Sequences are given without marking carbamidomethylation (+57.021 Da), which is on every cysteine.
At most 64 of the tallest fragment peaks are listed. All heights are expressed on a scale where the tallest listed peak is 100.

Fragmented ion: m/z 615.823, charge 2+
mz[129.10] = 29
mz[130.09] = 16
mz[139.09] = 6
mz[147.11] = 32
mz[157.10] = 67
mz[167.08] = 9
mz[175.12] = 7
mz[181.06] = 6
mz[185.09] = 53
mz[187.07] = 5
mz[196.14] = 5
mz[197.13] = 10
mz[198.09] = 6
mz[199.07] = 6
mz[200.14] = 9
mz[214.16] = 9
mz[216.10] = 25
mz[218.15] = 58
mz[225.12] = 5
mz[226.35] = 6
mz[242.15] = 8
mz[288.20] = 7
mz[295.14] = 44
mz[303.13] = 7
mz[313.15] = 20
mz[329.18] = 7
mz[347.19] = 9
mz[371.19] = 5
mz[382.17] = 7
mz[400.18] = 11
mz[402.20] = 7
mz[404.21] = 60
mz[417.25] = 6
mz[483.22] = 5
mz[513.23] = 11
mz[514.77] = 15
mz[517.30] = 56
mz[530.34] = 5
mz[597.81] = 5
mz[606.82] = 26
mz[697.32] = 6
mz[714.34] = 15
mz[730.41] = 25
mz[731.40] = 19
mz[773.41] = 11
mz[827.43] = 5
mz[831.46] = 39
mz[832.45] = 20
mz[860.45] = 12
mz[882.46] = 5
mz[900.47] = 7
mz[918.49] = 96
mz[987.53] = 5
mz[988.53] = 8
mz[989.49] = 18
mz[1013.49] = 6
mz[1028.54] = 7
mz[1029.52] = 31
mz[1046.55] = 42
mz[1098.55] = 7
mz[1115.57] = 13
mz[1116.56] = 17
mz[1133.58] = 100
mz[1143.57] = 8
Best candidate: QLESNEIEIR
Confidence: 0.90
Close rivals: none close
Modified residues: none; Formula: C51H87N15O20; Cleavages seen: 7 of 9; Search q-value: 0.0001; Source protein: Ras association domain-containing protein 8 (RASSF8, Q8NHQ8); Species: Homo sapiens
Peaks accounted for:
175.12  y(1)
214.16  a(2)
225.12  b(2)-NH3
242.15  b(2)
288.20  y(2)
371.19  b(3)
417.25  y(3)
530.34  y(4)
606.82  precursor-H2O^2
773.41  y(6)
860.45  y(7)
989.49  y(8)

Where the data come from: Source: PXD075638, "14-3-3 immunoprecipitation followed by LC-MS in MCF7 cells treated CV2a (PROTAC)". The specimen is from Homo sapiens. The sample: strain: MCF7; material: cells; extract: pan-14-3-3 immunoprecipitation. Protease used: trypsin. Spectra were acquired by HCD fragmentation; the instrument was Orbitrap Exploris 480.